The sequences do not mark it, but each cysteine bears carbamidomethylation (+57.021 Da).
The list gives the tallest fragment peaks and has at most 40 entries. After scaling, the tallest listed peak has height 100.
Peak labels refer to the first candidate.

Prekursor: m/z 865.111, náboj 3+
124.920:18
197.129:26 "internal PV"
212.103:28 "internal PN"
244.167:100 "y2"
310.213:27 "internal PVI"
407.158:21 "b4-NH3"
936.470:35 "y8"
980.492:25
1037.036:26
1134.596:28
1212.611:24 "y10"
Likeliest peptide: DPNPVIFLENEILYGHHFDVPK
Match probability: 0.60
Also possible: -

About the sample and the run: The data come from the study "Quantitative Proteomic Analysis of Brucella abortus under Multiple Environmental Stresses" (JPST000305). The sample comes from Brucella abortus. Sample details: strain: 104-M; material: cells. Enzyme used for proteolysis: trypsin. Acquired on Q Exactive.